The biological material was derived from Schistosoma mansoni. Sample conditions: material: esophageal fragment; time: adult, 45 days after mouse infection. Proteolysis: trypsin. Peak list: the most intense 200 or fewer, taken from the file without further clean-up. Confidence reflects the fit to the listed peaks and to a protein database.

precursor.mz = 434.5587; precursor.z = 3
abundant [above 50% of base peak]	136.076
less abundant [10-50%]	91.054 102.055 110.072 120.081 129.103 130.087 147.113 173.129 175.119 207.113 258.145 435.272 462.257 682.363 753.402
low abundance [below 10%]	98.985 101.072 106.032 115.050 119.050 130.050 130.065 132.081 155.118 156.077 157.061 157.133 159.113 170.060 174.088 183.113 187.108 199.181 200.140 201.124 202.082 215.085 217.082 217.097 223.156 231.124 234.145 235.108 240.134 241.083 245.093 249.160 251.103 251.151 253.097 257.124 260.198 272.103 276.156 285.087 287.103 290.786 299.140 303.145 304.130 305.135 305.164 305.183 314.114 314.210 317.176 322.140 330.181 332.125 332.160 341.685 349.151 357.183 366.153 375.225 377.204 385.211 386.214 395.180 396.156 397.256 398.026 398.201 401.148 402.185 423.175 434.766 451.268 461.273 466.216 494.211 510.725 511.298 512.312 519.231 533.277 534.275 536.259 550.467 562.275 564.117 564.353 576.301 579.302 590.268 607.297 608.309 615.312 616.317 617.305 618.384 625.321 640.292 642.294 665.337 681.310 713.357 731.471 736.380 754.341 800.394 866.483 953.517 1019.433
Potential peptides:
1) NSFSIAGNNHLK (very strong)
PTMs: none | Formula: C56H88N18O18 | Precursor mass error: +1.4 ppm | Intensity explained: 33% | Bonds covered: 9 of 11 | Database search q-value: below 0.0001 | Measured neutral mass: 1300.654 Da | Residues whose order the peaks leave open: N1-S2, G7-N8
Peaks accounted for:
110.072 H immonium
120.081 F immonium
129.103 y1-18
130.087 y1-17
147.113 y1
174.088 a2
202.082 b2
260.198 y2
304.130 internal SFS-18
305.135 internal SFS-18 13C
322.140 internal SFS
332.125 b3-17
341.685 y6(2+)
349.151 b3
366.153 internal NNH
377.204 y7(2+)
397.256 y3
423.175 internal GNNH
511.298 y4
665.337 y6-17
682.363 y6
736.380 y7-17
753.402 y7
866.483 y8
953.517 y9